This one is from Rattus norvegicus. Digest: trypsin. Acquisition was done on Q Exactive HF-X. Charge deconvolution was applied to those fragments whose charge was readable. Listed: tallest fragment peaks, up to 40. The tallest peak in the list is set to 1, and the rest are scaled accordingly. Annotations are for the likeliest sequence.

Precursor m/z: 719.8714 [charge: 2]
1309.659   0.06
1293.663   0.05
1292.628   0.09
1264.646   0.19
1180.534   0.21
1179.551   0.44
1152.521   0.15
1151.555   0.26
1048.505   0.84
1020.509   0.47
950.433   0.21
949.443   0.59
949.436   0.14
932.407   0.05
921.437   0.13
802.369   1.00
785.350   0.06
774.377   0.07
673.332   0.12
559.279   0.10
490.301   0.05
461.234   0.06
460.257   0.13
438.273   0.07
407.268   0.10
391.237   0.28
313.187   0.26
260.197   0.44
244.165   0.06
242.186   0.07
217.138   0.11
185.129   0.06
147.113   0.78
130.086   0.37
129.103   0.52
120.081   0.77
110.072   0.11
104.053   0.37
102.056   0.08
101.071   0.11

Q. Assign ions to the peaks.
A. 147.113 y1 +K | 260.197 y2 +L | 391.237 y3 +M | 490.301 y4 +V | 559.279 b5 | 673.332 b6 +N | 802.369 b7 +E | 949.436 b8 +F | 1048.505 b9 +V | 1179.551 b10 +M | 1292.628 b11 +L | 129.103 y1-H2O | 130.086 y1-NH3 | 242.186 y2-H2O | 785.350 b7-NH3 | 932.407 b8-NH3 | 774.377 a7 | 921.437 a8 | 1020.509 a9 | 1151.555 a10 | 102.056 Imm-E | 104.053 Imm-M | 120.081 Imm-F

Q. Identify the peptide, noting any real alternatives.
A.
  RTTAENEFVMLK (99%)

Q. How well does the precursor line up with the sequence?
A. Against the calculated m/z of 719.8716, the error is -0.2 ppm.

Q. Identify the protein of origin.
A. Keratin, type II cytoskeletal 5 (Krt5, Q6P6Q2), residues 261 to 272 (shared; other genes: 1).

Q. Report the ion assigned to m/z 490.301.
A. That's y4 at m/z 490.301, in other words the last 4 residues (VMLK), charge 1+.

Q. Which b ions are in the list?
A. b5, b6, b7, b8, b9, b10 and b11.